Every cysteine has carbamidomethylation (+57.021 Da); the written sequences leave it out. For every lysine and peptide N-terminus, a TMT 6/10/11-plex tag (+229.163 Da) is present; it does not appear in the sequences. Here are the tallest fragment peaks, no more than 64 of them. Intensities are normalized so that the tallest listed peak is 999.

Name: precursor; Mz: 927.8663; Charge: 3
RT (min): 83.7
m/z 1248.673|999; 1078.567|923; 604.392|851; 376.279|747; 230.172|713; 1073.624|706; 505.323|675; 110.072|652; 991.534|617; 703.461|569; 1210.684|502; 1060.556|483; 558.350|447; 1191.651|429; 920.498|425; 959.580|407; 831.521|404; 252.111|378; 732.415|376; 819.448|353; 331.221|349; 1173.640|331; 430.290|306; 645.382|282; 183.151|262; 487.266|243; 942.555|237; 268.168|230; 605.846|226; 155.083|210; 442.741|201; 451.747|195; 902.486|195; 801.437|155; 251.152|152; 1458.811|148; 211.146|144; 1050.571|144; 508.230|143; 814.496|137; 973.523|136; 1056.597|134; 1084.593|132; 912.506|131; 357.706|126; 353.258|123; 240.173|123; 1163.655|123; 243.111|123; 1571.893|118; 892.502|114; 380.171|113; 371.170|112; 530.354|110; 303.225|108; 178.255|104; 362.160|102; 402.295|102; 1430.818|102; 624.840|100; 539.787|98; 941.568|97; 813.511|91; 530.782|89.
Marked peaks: 1248.673 b11, 1078.567 b9, 604.392 y3, 376.279 y1, 230.172 whole tag, 1073.624 y7, 505.323 y2, 110.072 Imm-H, 991.534 b8, 703.461 y4, 1210.684 y8, 1060.556 b9-H2O, 558.350 b3, 1191.651 b10, 920.498 b7, 959.580 y6, 831.521 y5, 252.111 int. HN, 732.415 b5, 819.448 b6, 331.221 b1, 1173.640 b10-H2O, 430.290 b2, 645.382 b4, 183.151 int. PL-CO, 942.555 y6-NH3, 268.168 int. LGP, 605.846 y8++, 155.083 int. GP, 902.486 b7-H2O, 801.437 b6-H2O, 251.152 int. IH, 1458.811 b13, 211.146 int. PL, 1050.571 a9, 508.230 int. HNQQ, 814.496 y5-NH3, 973.523 b8-H2O, 1056.597 y7-NH3, 1163.655 a10, 243.111 int. NQ, 1571.893 b14, 892.502 a7, 380.171 int. HNQ, 371.170 int. NQQ, 530.354 a3, 303.225 a1, 402.295 a2, 1430.818 a13, 941.568 y6-H2O, 813.511 y5-H2O
Likeliest peptide: TVQSSSTASLGPLIHNQQVVEK
Conf.: 99%
Modified residues: only the fixed ones; Elemental formula: C115[13C]8H207N31[15N]2O39; Calculated monoisotopic mass: 2780.5438 Da; Explained intensity: 91%; Cleavages seen: 20 of 21; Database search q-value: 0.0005; Protein match: 4-hydroxy-3-methylbut-2-enyl diphosphate reductase (ispH, B8G2Q3); Neutral mass: 2780.577 Da

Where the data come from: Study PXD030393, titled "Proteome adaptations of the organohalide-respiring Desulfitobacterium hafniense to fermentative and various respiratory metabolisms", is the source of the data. The sample was obtained from Desulfitobacterium hafniense DCB-2. The sample: strain: DCB-2; material: cells; extract: OFF-Gel peptide fraction; fraction: 09. Proteins were cut into peptides with trypsin. Fragmentation: HCD; instrument: Orbitrap Fusion Lumos.